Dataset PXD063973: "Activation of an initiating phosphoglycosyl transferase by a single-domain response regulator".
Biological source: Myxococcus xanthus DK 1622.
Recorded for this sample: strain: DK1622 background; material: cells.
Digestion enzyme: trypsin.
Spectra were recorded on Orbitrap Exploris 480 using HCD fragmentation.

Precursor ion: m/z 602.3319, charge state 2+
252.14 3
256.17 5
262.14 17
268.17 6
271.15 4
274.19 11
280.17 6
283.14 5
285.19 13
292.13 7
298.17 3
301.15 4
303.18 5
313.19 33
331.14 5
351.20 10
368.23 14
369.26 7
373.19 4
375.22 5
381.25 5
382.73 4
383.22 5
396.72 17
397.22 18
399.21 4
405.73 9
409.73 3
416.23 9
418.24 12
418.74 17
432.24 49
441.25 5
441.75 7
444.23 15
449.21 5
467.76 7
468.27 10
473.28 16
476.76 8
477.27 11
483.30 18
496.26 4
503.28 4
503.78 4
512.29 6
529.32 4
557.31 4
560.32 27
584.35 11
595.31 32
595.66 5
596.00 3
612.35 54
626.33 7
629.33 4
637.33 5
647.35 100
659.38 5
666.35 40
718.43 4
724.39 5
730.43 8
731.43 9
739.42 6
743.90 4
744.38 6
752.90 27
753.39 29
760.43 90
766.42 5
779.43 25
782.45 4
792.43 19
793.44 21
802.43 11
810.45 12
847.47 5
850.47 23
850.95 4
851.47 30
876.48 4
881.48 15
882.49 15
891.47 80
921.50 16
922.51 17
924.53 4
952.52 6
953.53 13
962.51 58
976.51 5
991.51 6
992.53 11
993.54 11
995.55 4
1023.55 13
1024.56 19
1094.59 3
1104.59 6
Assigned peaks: a_4 = 285.19, y_2 = 303.18, b_4 = 313.19, GLAM internal = 373.19, a_5 = 416.23, b_5 = 444.23, y_4 = 473.28, a_6 = 529.32, b_6 = 557.31, y_5 = 560.32, b_7-H2O = 626.33, y_6-H2O = 629.33, y_6 = 647.35, y_7 = 760.43, y_8 = 891.47, y_9 = 962.51
First choice: AGLAMLSSGIQR
Confidence: 99%
PTMs: none | Molecular formula: C50H90N16O16S | Explained intensity: 34% | Backbone bonds with an ion: 7 of 11 | Protein match: Phosphate acyltransferase (plsX, Q1D9B1) | Protein's organism: Myxococcus xanthus | Stretches of unproven order: A1-L3, G9-I10, Q11-R12
Likely co-fragmented peptide: RIVNEPTAAALAYGLDK [z=3] - y_2 = 262.14, b_3 = 369.26, y_3 = 375.22, y_4 = 432.24, b_4 = 483.30, y_5 = 595.31, b_5 = 612.35, y_6 = 666.35, y_7 = 779.43, b_7 = 810.45, y_8 = 850.47, b_8 = 881.48, y_9 = 921.50, b_9 = 952.52